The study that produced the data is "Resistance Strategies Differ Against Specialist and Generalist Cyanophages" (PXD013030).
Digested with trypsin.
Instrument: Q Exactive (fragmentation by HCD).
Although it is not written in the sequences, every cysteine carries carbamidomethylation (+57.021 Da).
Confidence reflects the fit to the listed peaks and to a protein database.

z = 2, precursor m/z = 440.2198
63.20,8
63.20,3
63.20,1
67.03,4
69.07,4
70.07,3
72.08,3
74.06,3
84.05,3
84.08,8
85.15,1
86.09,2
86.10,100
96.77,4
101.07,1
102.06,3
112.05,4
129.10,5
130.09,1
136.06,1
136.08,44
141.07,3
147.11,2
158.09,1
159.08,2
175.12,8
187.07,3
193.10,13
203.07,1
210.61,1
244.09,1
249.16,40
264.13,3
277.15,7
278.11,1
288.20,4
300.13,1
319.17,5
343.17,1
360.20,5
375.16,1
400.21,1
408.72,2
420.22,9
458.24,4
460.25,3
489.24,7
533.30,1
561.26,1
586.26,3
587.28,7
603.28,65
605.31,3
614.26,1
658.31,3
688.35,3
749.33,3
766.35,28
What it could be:
1. IYNENAR | near certain, 99%
Modifications: none
Calculated monoisotopic mass: 878.4246 Da
Share of listed intensity explained: 71%
Bond coverage: 5 of 6
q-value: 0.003
Neutral mass: 878.425 Da
Cleavage: one end was not made by the enzyme
Order not shown by the fragments: N5-A6
Annotated peaks:
175.12	y1
360.20	y3
489.24	y4
603.28	y5
766.35	y6
277.15	b2
158.09	y1-17
343.17	y3-17
586.26	y5-17
749.33	y6-17
375.16	y6-17^2
249.16	a2
244.09	internal NE
278.11	internal YN
84.05	E-18 immonium
86.10	L/I immonium
102.06	E immonium
136.08	Y immonium